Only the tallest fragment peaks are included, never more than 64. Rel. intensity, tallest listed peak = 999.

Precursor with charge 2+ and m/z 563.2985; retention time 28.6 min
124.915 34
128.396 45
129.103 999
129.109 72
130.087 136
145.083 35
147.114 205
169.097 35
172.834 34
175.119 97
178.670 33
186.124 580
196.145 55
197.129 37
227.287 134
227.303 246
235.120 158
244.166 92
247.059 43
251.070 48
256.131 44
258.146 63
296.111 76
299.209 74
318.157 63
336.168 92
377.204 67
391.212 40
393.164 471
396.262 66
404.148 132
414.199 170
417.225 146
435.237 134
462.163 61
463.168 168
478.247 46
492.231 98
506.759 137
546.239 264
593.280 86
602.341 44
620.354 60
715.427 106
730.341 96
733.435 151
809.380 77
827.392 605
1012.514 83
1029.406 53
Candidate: IGKPHTVPC(+45.99)K
Confidence: confident, 99%
Modifications: methylthio (MMTS) blocking on C9
Calculated mass: 1124.5835 Da
Bonds covered: 9 of 9
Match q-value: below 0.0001
Measured neutral mass: 1124.582 Da
Explained peaks:
124.915 34 ?
128.396 45 ?
129.103 999 y1-18
129.109 72 ?
130.087 136 y1-17
145.083 35 ?
147.114 205 y1
169.097 35 ?
172.834 34 ?
175.119 97 ?
178.670 33 ?
186.124 580 ?
196.145 55 ?
197.129 37 ?
227.287 134 ?
227.303 246 ?
235.120 158 ?
244.166 92 ?
247.059 43 ?
251.070 48 ?
256.131 44 ?
258.146 63 ?
296.111 76 y2
299.209 74 b3
318.157 63 internal-PHT-18
336.168 92 internal-PHT
377.204 67 ?
391.212 40 ?
393.164 471 y3
396.262 66 b4
404.148 132 ?
414.199 170 y7^2
417.225 146 ?
435.237 134 internal-PHTV
462.163 61 ?
463.168 168 ?
478.247 46 y8^2
492.231 98 y4
506.759 137 y9^2
546.239 264 ?
593.280 86 y5
602.341 44 ?
620.354 60 ?
715.427 106 b7-18
730.341 96 y6
733.435 151 b7
809.380 77 y7-18
827.392 605 y7
1012.514 83 y9
1029.406 53 ?

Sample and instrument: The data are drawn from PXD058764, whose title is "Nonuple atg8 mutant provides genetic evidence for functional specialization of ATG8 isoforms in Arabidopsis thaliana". The origin of the sample is Arabidopsis thaliana. Proteins were cut into peptides with trypsin. Instrument: Orbitrap Exploris 480, HCD.